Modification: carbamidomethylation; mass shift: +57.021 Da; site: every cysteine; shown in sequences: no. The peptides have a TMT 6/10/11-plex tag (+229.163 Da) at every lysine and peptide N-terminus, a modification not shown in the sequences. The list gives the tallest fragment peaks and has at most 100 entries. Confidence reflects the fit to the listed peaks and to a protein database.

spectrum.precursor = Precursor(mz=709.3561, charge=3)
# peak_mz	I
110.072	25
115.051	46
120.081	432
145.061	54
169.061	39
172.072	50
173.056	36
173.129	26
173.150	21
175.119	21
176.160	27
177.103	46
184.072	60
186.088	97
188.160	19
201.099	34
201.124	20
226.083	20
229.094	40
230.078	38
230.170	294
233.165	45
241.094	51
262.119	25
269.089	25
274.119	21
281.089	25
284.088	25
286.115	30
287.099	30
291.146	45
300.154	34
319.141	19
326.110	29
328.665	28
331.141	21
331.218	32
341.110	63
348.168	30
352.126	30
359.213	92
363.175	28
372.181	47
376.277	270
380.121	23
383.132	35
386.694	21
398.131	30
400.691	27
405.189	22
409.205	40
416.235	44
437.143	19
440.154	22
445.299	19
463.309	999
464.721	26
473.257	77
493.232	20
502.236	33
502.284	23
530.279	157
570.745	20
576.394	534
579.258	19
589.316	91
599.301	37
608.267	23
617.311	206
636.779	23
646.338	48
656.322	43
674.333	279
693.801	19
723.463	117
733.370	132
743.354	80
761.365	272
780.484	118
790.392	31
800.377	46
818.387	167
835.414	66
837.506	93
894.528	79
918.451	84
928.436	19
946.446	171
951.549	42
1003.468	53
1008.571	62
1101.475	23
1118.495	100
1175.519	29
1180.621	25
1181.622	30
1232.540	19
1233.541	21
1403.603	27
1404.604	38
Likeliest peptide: EGGGSGSGQGDGGGGGFISK, 99%
Modified residues: only the fixed ones
Molecular formula: C82[13C]8H142N24[15N]2O33
Precursor error: +1.1 ppm
Backbone bonds with an ion: 19 of 19
Stretches of unproven order: none
Identified fragments: 115.051 (int GG), 120.081 (imm(F)), 145.061 (int GS), 172.072 (int GGG), 173.056 (int GD), 173.129 (int IS-CO), 186.088 (int GQ), 201.124 (int IS), 229.094 (int GGGG), 230.078 (int GDG), 230.170 (cleaved tag), 262.119 (int GGF), 287.099 (int GDGG), 319.141 (int GGGF), 331.218 (a1), 359.213 (b1), 376.277 (y1), 416.235 (b2), 445.299 (y2-H2O), 463.309 (y2), 473.257 (b3), 502.284 (a4), 530.279 (b4), 576.394 (y3), 589.316 (a5), 599.301 (b5-H2O), 617.311 (b5), 646.338 (a6), 656.322 (b6-H2O), 674.333 (b6), 723.463 (y4), 733.370 (a7), 743.354 (b7-H2O), 761.365 (b7), 780.484 (y5), 790.392 (a8), 800.377 (b8-H2O), 818.387 (b8), 837.506 (y6), 894.528 (y7), 918.451 (a9), 928.436 (b9-H2O), 946.446 (b9), 951.549 (y8), 1003.468 (b10), 1008.571 (y9), 1101.475 (b11-NH3), 1118.495 (b11), 1175.519 (b12), 1180.621 (y11), 1181.622 (y11 isotope), 1232.540 (b13), 1233.541 (b13 isotope), 1403.603 (b16), 1404.604 (b16 isotope)

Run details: The specimen is from Drosophila melanogaster. Sample conditions: extract: iPOND streptavidin pull-down of EdU-labelled nascent chromatin; multiplexed conditions: EdU pulse and thymidine chase replicates. Cleavage enzyme: trypsin. Frag. method: HCD.